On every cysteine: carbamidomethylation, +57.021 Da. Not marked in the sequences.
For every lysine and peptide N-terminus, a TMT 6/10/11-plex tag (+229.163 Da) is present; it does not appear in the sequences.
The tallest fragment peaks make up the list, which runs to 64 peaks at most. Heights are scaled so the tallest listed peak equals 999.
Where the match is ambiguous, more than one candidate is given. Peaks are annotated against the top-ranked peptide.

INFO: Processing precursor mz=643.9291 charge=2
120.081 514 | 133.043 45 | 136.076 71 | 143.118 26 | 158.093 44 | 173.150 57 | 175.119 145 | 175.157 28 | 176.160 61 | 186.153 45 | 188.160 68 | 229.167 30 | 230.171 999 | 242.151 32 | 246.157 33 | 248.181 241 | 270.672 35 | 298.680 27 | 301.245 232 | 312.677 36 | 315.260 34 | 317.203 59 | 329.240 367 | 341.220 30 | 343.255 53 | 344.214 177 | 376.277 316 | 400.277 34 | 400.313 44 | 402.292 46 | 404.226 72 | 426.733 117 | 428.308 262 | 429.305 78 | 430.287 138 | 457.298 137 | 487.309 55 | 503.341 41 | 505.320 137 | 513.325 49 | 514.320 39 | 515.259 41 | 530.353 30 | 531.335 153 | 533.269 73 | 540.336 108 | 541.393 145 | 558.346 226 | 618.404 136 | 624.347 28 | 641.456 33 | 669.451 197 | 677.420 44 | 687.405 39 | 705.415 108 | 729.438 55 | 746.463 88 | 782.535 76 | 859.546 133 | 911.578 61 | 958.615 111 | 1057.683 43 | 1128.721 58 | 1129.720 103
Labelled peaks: 230.171 whole tag, 329.240 b1+, 376.277 y1+, 428.308 b2+, 301.245 a1+, 669.451 b4+, 541.393 b3+, 505.320 y2+, 618.404 y3+, 859.546 y5+, 958.615 y6+, 746.463 y4+, 782.535 b5+, 911.578 b6+, 729.438 y4-NH3+, 487.309 y2-H2O+, 400.313 a2+, 641.456 a4+, 341.220 int VLQ
Best hit: VVLQLEK [very strong]
Modifications: only the fixed ones | Molecular formula: C54[13C]8H109N11[15N]2O15 | Monoisotopic mass: 1285.8375 Da | Mass error: +4.8 ppm | Explained intensity: 49% | Bond coverage: 6 of 6 | Precursor neutral mass: 1285.844 Da | Order not fixed by the main ion series: none

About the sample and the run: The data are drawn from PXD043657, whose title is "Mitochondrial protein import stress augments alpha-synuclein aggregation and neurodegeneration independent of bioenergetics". Organism: Mus musculus. Recorded for this sample: material: spinal cord, Triton X-100 insoluble fraction; extract: 0.5% Triton X-100 insoluble fraction. Digested with trypsin. Measured on Orbitrap Fusion Lumos.